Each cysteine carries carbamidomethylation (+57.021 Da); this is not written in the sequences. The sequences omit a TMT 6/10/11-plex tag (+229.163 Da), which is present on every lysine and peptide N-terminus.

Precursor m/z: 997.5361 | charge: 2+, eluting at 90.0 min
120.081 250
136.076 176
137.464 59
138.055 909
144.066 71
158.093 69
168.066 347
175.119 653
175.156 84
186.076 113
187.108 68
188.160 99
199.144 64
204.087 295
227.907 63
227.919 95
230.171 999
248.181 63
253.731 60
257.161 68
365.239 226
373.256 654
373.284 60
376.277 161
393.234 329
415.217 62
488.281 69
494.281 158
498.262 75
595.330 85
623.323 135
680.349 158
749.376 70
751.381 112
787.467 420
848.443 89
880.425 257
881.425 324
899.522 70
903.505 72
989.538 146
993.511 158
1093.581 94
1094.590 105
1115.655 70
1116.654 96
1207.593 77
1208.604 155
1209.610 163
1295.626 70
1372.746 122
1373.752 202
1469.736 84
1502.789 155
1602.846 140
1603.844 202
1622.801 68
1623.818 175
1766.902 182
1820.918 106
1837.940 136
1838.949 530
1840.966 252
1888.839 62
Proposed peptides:
- YTEGAELVDSVLDVVR, 99%
Mods: only the fixed ones
Chemical formula: C85[13C]4H145N20[15N]O30
Theoretical neutral mass: 1993.0571 Da
Error: +0.3 ppm
Bonds covered: 11 of 15
Termini: one end was not made by the enzyme
Order not shown by the fragments: V8-D9, S10-L12
Labelled peaks: 175.12: y1, 373.26: y3, 488.28: y4, 787.47: y7, 393.23: b1, 494.28: b2, 623.32: b3, 680.35: b4, 751.38: b5, 880.43: b6, 993.51: b7, 158.09: y1-NH3, 257.16: y2-NH3, 365.24: a1, 595.33: a3, 415.22: internal LVDS, 136.08: Y immonium, 230.17: tag ion

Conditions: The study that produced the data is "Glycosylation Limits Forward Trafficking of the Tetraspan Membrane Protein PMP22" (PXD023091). Species of origin: Homo sapiens. Protease: trypsin. Precursors were fragmented using HCD.